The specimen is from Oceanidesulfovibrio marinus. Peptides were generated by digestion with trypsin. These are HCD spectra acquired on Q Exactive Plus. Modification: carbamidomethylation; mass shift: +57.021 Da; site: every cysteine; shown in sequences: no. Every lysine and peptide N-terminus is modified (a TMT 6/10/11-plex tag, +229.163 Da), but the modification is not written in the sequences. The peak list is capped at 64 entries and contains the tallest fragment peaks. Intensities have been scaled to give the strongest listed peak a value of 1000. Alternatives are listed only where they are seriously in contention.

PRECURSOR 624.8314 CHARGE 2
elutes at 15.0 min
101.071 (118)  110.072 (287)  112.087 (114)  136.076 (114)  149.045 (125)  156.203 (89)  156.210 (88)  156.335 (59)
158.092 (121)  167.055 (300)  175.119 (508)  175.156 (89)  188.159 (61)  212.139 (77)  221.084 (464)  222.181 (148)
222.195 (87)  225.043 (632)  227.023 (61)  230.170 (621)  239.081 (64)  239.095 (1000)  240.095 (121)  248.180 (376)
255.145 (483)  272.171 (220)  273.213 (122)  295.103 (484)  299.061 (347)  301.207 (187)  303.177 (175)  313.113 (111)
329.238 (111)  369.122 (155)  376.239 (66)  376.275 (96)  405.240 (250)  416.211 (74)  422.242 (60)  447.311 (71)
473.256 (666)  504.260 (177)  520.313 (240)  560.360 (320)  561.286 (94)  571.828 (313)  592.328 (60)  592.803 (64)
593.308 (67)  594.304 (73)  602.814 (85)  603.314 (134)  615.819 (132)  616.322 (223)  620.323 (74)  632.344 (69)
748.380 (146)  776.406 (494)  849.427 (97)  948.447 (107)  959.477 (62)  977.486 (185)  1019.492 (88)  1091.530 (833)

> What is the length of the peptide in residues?
The peptide is 9 residues long.

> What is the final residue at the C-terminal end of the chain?
The residue is arginine (R).

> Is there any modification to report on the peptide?
Modifications to report: none.

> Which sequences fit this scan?
AGDFQTQPR (0.99)

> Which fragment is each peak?
101.071 imm. Q | 112.087 imm. R-NH3 | 158.092 y1-NH3 | 175.119 y1 | 230.170 tag ion | 255.145 y2-NH3 | 272.171 y2 | 273.213 a1 | 301.207 b1 | 473.256 b3 | 592.328 a4 | 615.819 p-H2O^2 | 616.322 p-NH3^2 | 620.323 b4 | 748.380 b5 | 776.406 y6 | 849.427 b6 | 948.447 y8 | 959.477 b7-H2O | 977.486 b7

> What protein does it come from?
histidine kinase (DQK91_19315, A0A6P1ZBL6), residues 209 to 217.